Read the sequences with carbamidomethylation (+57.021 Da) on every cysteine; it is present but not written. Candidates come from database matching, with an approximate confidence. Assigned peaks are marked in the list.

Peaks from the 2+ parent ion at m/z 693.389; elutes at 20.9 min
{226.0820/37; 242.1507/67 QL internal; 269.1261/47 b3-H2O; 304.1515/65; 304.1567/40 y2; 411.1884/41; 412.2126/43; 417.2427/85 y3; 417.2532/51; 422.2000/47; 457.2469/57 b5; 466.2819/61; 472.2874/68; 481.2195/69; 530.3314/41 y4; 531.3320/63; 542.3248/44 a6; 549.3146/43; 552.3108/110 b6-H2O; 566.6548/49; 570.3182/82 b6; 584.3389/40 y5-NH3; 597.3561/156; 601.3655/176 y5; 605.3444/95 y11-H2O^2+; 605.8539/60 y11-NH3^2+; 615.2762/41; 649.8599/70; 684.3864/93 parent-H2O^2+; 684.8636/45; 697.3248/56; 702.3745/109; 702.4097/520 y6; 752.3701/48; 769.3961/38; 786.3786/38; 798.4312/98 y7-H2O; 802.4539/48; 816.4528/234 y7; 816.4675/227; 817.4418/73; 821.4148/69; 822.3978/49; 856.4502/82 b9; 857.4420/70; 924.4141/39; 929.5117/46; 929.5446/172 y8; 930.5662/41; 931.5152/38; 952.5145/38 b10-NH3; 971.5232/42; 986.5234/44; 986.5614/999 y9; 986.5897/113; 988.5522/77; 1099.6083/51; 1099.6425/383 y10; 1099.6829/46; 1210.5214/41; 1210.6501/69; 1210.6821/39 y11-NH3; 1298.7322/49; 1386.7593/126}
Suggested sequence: ASQLGLNTAIIER (near certain)
Chemical formula: C59H104N18O20
Monoisotopic mass: 1384.7674 Da
Cleavages seen: 9 of 12
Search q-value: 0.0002
Protein: Dihydrolipoyl dehydrogenase (CC_1731, Q9A7J2)
Position in protein: 23-35
Taxon: Caulobacter vibrioides
Residues whose order the peaks leave open: A1-Q3, E12-R13

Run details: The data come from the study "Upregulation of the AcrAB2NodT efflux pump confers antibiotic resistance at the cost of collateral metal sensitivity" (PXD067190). Sample from Caulobacter vibrioides. Proteolysis: trypsin. Acquisition was done on timsTOF Pro.